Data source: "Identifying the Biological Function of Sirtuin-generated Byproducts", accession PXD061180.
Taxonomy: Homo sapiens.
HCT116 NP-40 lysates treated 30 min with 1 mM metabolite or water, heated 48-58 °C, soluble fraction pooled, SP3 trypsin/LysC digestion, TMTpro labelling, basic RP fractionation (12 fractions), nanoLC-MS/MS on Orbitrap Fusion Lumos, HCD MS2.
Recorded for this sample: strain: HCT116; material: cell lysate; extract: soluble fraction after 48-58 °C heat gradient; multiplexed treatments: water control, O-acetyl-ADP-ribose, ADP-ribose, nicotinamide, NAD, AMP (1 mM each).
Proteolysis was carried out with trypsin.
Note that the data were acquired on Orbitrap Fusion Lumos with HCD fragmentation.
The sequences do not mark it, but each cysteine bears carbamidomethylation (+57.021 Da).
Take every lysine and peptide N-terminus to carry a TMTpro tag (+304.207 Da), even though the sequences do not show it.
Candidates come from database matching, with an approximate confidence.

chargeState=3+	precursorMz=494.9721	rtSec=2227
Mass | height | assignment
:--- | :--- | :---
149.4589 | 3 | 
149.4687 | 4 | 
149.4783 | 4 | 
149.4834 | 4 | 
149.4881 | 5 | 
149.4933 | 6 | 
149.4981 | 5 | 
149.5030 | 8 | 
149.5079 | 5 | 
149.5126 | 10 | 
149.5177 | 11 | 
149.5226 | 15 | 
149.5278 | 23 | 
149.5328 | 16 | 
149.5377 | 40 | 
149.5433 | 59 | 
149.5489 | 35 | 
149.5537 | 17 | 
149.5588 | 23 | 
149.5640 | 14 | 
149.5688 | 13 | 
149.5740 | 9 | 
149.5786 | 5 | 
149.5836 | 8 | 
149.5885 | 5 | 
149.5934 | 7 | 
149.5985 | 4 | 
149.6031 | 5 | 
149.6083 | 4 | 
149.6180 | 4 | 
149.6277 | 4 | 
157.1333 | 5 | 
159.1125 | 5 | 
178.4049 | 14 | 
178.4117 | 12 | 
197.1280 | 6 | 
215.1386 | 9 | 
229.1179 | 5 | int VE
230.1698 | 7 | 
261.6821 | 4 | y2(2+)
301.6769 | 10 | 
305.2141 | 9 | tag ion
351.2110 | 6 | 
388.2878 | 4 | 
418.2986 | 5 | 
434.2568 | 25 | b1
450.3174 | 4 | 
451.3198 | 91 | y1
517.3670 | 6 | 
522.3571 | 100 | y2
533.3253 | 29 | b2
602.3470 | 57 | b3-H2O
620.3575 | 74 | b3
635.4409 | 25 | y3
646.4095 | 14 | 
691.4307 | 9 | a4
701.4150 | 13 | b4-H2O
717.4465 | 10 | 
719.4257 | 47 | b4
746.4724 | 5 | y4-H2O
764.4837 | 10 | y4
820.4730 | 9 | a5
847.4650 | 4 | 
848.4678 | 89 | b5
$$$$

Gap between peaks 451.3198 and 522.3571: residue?
Difference 71.0373, in line with alanine (A) (residue mass 71.0371).

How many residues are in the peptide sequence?
The peptide has 8 residues.

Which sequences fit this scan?
EVSVELAK
Estimated confidence: near certain

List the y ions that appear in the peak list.
y1, y2, y3 and y4.

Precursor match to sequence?
Error -0.4 ppm vs. calculated m/z 494.9723.